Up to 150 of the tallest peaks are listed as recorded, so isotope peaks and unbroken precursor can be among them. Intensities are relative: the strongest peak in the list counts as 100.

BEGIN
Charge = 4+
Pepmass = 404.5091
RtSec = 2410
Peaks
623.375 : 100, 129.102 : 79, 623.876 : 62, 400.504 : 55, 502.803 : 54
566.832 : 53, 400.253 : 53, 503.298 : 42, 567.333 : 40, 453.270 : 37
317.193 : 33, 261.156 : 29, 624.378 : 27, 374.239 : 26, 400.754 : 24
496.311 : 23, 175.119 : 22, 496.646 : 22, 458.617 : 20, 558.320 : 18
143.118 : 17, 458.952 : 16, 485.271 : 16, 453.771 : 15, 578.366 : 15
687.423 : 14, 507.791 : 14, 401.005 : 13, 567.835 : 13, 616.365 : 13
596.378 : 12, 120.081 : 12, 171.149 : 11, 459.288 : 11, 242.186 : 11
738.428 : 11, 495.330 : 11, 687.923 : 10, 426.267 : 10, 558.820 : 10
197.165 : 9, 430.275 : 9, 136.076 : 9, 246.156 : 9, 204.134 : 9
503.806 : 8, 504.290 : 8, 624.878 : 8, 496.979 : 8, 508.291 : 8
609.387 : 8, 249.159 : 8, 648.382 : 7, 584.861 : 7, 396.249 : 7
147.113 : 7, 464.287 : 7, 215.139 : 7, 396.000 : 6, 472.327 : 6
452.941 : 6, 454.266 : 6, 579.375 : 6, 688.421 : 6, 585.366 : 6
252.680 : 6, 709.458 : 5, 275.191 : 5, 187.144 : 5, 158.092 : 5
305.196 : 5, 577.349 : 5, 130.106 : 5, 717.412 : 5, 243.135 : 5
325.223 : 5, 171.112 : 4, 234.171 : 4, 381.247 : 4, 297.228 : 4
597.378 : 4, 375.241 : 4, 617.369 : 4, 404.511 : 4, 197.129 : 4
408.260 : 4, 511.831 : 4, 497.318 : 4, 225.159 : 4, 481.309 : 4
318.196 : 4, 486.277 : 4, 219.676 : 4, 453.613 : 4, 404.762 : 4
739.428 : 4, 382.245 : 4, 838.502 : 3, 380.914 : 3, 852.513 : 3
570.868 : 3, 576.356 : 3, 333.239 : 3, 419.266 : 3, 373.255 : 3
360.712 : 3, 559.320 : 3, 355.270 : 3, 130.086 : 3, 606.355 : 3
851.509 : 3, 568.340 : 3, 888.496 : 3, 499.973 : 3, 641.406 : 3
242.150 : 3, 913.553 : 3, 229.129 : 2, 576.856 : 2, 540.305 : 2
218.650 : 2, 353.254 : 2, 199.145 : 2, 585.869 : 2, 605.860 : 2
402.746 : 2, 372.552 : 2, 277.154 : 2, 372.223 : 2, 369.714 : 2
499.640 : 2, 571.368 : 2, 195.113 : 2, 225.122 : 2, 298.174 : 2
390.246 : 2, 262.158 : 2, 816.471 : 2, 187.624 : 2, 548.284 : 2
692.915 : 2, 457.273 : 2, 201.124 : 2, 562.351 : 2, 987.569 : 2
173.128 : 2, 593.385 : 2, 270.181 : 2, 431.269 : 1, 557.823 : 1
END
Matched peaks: 120.081 -> Imm-F | 158.092 -> y1-NH3 | 173.128 -> internal VT-CO | 175.119 -> y1 | 201.124 -> internal VT | 225.159 -> b2-NH3 | 229.129 -> y2-NH3 | 242.150 -> internal IQ | 242.186 -> b2 | 246.156 -> y2 | 317.193 -> y3 | 318.196 -> y3 iso1 | 353.254 -> b3-NH3 | 355.270 -> internal LKI | 400.253 -> p-NH3++++ | 400.504 -> p-NH3++++ iso1 | 400.754 -> p-NH3++++ iso2 | 401.005 -> p-NH3++++ iso3 | 402.746 -> y7++ | 404.511 -> p++++ | 404.762 -> p++++ iso1 | 430.275 -> y4 | 453.270 -> y8++ | 453.771 -> y8++ iso1 | 458.617 -> y12+++ | 458.952 -> y12+++ iso1 | 459.288 -> y12+++ iso2 | 496.311 -> y13+++ | 496.646 -> y13+++ iso1 | 496.979 -> y13+++ iso2 | 497.318 -> y13+++ iso3 | 502.803 -> y9++ | 557.823 -> y10-H2O++ | 558.320 -> y10-NH3++ | 558.820 -> y10-NH3++ iso1 | 559.320 -> y10-NH3++ iso2 | 566.832 -> y10++ | 567.333 -> y10++ iso1 | 567.835 -> y10++ iso2 | 568.340 -> y10++ iso3 | 577.349 -> y5 | 584.861 -> b10-NH3++ | 585.366 -> b10-NH3++ iso1 | 585.869 -> b10-NH3++ iso2 | 623.375 -> y11++ | 623.876 -> y11++ iso1 | 624.378 -> y11++ iso2 | 624.878 -> y11++ iso3 | 641.406 -> b11-NH3++ | 648.382 -> y6 | 687.423 -> y12++ | 687.923 -> y12++ iso1 | 688.421 -> y12++ iso2 | 888.496 -> y8-NH3 | 987.569 -> y9-NH3
Best candidate: KLKIQVTRAFIAAR, probability 0.99
Mods: none
Chemical formula: C74H131N23O17
Calculated mass: 1614.0093 Da
Mass error: -1.3 ppm
Backbone bonds with an ion: 13 of 13
From protein: Glypican-6 (GPC6, Q9Y625)
Residues: 206-219
Organism: Homo sapiens
Residues the ladder does not order: none

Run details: Sampled organism(s): Homo sapiens. Digestion: trypsin. Dissociation method: HCD.